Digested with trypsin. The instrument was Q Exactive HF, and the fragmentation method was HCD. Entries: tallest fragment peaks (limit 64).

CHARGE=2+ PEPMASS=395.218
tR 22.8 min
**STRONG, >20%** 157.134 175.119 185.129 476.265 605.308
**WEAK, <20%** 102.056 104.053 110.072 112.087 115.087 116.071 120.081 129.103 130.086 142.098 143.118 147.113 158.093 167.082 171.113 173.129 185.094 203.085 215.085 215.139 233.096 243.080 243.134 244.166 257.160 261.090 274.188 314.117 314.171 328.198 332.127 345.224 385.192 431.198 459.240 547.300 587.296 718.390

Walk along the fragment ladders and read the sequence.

Since the precursor at m/z 395.218 has charge 2+, its neutral mass is 788.421 Da.

y series, read from the C-terminus, beginning at water plus a proton (19.018):
y1 175.119: +156.101 = R
y2 274.188: +99.069 = V
y3 345.224: +71.036 = A
y4 476.265: +131.041 = M
y5 605.308: +129.043 = E
y6 718.390: +113.082 = L/I
Last y ion to whole peptide (MH+): 71.04 = A

From a start of one proton (1.007), the b ions read from the N-terminal end:
b2 185.129: +184.122 = a gap consistent with A + L/I
b3 314.171: +129.042 = E

The match is the peptide ALEMAVR. Its calculated mass is 788.421 Da. These steps cannot tell L from I.

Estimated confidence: 99%
Assigned peaks: 175.119 -> y1, 274.188 -> y2, 345.224 -> y3, 476.265 -> y4, 605.308 -> y5, 718.390 -> y6, 185.129 -> b2, 314.171 -> b3, 158.093 -> y1-NH3, 257.160 -> y2-NH3, 328.198 -> y3-NH3, 459.240 -> y4-NH3, 587.296 -> y5-H2O, 157.134 -> a2, 143.118 -> internal AV-CO, 171.113 -> internal AV, 203.085 -> internal MA, 215.139 -> internal LE-CO, 233.096 -> internal EM-CO, 243.080 -> internal EM-H2O, 243.134 -> internal LE, 261.090 -> internal EM, 314.117 -> internal EMA-H2O, 332.127 -> internal EMA, 431.198 -> internal EMAV, 102.056 -> immonium E, 104.053 -> immonium M, 112.087 -> immonium R-NH3